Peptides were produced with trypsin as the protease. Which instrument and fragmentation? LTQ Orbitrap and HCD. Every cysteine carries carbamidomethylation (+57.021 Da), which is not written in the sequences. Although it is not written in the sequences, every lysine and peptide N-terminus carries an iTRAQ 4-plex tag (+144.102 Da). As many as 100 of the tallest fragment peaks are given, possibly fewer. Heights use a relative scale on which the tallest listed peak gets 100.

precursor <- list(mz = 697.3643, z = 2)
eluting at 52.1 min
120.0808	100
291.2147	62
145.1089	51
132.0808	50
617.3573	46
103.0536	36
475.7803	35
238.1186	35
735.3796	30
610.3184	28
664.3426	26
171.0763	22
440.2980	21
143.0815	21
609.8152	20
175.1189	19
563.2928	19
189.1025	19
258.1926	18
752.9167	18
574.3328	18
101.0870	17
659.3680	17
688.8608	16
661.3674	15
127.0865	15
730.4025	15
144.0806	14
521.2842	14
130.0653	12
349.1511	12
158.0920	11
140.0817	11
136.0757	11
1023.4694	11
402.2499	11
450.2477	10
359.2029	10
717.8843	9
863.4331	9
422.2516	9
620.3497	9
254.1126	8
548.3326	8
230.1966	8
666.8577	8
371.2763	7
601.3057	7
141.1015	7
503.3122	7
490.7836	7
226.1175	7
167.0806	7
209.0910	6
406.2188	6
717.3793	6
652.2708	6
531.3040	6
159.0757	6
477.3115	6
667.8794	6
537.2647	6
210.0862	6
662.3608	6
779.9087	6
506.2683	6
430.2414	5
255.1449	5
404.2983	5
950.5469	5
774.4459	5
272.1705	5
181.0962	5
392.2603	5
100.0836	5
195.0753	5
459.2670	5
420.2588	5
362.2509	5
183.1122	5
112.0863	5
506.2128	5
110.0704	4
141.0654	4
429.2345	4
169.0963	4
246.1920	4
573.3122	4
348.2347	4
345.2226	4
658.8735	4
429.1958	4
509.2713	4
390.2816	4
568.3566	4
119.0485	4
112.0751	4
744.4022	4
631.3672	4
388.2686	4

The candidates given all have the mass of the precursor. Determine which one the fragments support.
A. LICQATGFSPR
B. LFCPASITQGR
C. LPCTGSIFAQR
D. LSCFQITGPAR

The answer is LICQATGFSPR, option A. Matched ions (b and y): 14 for A, 4 for B, 3 for C and 3 for D.

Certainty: 90%
Interpreted peaks: {"y1": 175.1189, "y2": 272.1705, "y3": 359.2029, "y4": 506.2683, "y5": 563.2928, "y6": 664.3426, "y7": 735.3796, "y8": 863.4331, "y9": 1023.4694, "b1": 258.1926, "b2": 371.2763, "b3": 531.3040, "b4": 659.3680, "b5": 730.4025, "y1-NH3": 158.0920, "y2-NH3": 255.1449, "a1": 230.1966, "a3": 503.3122, "a4": 631.3672, "precursor-NH3++": 688.8608, "R-NH3 immonium": 112.0863, "F immonium": 120.0808, "cleaved tag": 145.1089}